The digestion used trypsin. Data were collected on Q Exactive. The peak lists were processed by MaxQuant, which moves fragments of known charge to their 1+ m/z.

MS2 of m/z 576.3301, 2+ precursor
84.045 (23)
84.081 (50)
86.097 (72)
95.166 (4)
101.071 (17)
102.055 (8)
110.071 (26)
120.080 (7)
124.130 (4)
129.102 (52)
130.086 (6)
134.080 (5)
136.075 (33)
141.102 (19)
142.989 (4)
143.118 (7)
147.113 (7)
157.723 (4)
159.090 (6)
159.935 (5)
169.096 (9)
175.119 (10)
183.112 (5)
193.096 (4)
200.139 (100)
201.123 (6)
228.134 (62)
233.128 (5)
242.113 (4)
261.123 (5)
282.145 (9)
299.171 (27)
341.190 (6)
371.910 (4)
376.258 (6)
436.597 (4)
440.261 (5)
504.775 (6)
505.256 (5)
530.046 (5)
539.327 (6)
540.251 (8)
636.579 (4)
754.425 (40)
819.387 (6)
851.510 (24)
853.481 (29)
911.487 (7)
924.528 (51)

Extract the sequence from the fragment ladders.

Neutral precursor mass: 1150.646 Da, from m/z 576.3301 at charge 2+.

y series, C-terminal end first, starting from the mass of water plus a proton (19.018):
y1 147.113: +128.095 = K
y2 341.190: +194.077 = H(+57.02)
y3 440.261: +99.071 = V
y4 539.327: +99.066 = V
y6 754.425: +215.098 = a gap that fits N + T, or Q + S (order open)
y7 853.481: +99.056 = V
y8 924.528: +71.047 = A
Mass difference, last y ion to MH+: 227.12 = a gap that fits A + R, or L/I + N, or Q + V (order open)

b series, reading in from the N-terminus, initial value a proton (1.007):
b2 228.134: +227.127 = a gap that fits A + R, or L/I + N, or Q + V (order open)
b3 299.171: +71.037 = A

Putting the steps together: [227.127]AV[215.098]VVH[Carbamidomethyl]K. This is not a full sequence.

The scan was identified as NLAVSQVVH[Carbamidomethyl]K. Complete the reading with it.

Gap 227.127 -> NL (227.127)
Gap 215.098 -> SQ (215.091)
Calculated mass 1150.646 Da; observed 1150.646 Da.

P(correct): 90%
Peak labels:
84.05,immonium Q-NH3
84.08,immonium K-NH3
86.10,immonium L/I
101.07,immonium Q
110.07,immonium H
129.10,y1-H2O
130.09,y1-NH3
147.11,y1
200.14,a2
228.13,b2
282.15,b3-NH3
299.17,b3
341.19,y2
440.26,y3
539.33,y4
754.43,y6
853.48,y7
924.53,y8